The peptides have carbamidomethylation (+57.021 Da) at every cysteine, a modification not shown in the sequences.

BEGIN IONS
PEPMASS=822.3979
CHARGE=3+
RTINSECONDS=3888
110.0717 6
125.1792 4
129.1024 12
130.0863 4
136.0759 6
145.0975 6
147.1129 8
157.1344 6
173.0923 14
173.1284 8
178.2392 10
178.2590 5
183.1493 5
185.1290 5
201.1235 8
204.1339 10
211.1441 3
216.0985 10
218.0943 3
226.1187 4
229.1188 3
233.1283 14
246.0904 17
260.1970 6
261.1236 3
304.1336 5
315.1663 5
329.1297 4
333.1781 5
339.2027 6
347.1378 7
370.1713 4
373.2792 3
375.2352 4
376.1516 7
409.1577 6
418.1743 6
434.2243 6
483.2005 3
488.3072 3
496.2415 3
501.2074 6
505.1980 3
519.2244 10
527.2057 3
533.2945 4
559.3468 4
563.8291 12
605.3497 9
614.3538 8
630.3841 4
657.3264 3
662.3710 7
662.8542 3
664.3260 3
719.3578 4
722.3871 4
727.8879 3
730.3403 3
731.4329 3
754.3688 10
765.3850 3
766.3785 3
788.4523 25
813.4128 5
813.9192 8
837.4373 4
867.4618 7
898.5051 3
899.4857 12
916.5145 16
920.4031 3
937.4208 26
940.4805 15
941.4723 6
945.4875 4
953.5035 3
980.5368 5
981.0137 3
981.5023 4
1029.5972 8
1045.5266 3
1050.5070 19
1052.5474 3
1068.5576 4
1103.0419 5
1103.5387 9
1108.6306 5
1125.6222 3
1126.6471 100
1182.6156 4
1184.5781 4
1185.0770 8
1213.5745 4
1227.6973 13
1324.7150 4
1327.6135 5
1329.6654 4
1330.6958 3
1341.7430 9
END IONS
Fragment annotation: 147.1129 y1 | 204.1339 y2 | 333.1781 y3 | 434.2243 y4 | 533.2945 y5 | 719.3578 y7 | 1125.6222 y11 | 837.4373 y15 2+ | 945.4875 y17 2+ | 981.0137 y18 2+ | 1045.5266 y19 2+ | 1103.0419 y20 2+ | 1184.5781 y21 2+ | 261.1236 b2 | 376.1516 b3 | 505.1980 b4 | 129.1024 y1-H2O | 130.0863 y1-NH3 | 315.1663 y3-H2O | 233.1283 a2 | 136.0759 imm. Y | 1103.5387 y20 2+ 13C | 1185.0770 y21 2+ 13C
Best hit: PYDEATDTYQRPPLVADVTEGK
Confidence: good, 90%
Share of listed intensity explained: 18%; Bond coverage: 13 of 21; Taxon: Moorella thermoacetica; Precursor neutral mass: 2464.172 Da

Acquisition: The sample was obtained from Moorella thermoacetica ATCC 39073. The digest was prepared with trypsin. The measurements used Orbitrap Fusion Lumos as the mass spectrometer and HCD for fragmentation.